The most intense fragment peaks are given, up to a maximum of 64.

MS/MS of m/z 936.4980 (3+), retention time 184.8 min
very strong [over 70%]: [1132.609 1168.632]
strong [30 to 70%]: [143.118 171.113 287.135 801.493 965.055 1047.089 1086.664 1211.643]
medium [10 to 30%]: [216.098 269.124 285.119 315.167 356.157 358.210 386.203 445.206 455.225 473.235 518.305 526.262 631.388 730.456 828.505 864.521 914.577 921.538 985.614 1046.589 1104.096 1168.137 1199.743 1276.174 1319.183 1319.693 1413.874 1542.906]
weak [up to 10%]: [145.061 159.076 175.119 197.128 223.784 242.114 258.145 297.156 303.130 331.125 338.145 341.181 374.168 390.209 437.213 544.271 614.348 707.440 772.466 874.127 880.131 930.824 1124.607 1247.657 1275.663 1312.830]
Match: AVSGASAGDYSDAIETLLTAIAVIKQSR (0.99)
Elemental formula: C121H203N33O43
Mass error: +0.3 ppm
Backbone bonds with an ion: 24 of 27
Protein match: Cleavage and polyadenylation specificity factor subunit 7 (CPSF7, Q8N684)
Organism: Homo sapiens
Measured neutral mass: 2806.472 Da
Peaks accounted for: y1 at 175.12; y3 at 390.21; y4 at 518.31; y5 at 631.39; y6 at 730.46; y7 at 801.49; y8 at 914.58; y9 at 985.61; y10 at 1086.66; y11 at 1199.74; y12 at 1312.83; y13 at 1413.87; y13²⁺ at 707.44; y14 at 1542.91; y15²⁺ at 828.51; y17²⁺ at 921.54; y18²⁺ at 965.06; y19²⁺ at 1046.59; y20²⁺ at 1104.10; y21²⁺ at 1132.61; y22²⁺ at 1168.14; y23²⁺ at 1211.64; y25²⁺ at 1275.66; y26²⁺ at 1319.18; b2 at 171.11; b3 at 258.15; b4 at 315.17; b5 at 386.20; b6 at 473.24; b7 at 544.27; b4-H2O at 297.16; b6-H2O at 455.23; b7-H2O at 526.26; a2 at 143.12; a5 at 358.21; p-NH3³⁺ at 930.82; internal SG at 145.06; internal AS at 159.08; internal QS at 216.10; internal GASA at 287.14; internal SGAS at 303.13; internal SAGD at 331.13; y19²⁺ M+1 at 1047.09; y25²⁺ M+1 at 1276.17; y26²⁺ M+1 at 1319.69

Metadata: Species of origin: Homo sapiens. Sample details: strain: K562; material: nuclear fraction; extract: total protein; method: nanoLC-MS/MS Q Exactive Plus, data-dependent; fraction: unfractionated. Protease used: trypsin. Fragmentation mode: HCD.